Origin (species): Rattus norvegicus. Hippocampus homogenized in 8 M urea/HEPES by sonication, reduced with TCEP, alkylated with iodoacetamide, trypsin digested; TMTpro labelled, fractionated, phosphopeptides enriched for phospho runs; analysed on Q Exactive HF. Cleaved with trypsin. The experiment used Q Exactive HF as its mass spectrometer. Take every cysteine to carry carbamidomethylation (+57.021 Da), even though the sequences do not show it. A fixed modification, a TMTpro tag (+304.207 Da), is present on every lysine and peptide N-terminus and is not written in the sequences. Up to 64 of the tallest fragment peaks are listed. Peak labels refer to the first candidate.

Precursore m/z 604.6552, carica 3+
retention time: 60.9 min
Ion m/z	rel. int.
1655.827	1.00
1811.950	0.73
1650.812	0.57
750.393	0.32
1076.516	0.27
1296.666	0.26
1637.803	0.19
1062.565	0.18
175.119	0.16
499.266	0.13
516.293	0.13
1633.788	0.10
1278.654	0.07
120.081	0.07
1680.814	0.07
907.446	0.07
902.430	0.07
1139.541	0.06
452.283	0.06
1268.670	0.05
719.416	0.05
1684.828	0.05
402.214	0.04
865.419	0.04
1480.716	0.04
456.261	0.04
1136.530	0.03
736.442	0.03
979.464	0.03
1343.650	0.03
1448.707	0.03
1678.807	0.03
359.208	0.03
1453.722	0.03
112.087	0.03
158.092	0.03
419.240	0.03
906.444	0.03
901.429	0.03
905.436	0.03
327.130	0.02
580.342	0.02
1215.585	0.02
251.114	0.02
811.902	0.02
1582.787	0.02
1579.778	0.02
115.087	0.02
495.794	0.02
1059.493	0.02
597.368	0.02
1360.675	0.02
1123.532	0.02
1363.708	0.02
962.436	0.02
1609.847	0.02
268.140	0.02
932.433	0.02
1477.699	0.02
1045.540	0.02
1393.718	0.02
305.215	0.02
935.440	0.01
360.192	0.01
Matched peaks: {"y1": 175.119, "y3": 419.240, "y4": 516.293, "y6": 750.393, "y7": 865.419, "y8": 979.464, "y9": 1076.516, "y11": 1360.675, "b1": 452.283, "b2": 580.342, "b3": 736.442, "b6": 1062.565, "b8": 1296.666, "b9": 1393.718, "y1-17": 158.092, "y3-17": 402.214, "y4-17": 499.266, "y8-17": 962.436, "y9-17": 1059.493, "y10-17": 1215.585, "y11-17": 1343.650, "b3-17": 719.416, "b6-17": 1045.540, "b8-18": 1278.654, "a8": 1268.670, "p": 1811.950, "internal PND": 327.130, "imm R-17": 112.087, "imm F": 120.081, "intact tag": 305.215}
Rank 1: FQRPNDFSPPFR (prob. 99%)
Mass error: -0.1 ppm | Matched intensity: 51% | Bonds covered: 9 of 11 | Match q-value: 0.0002 | Source protein: Glutamate receptor ionotropic, NMDA 2B (Grin2b, Q00960) | Location: 671-682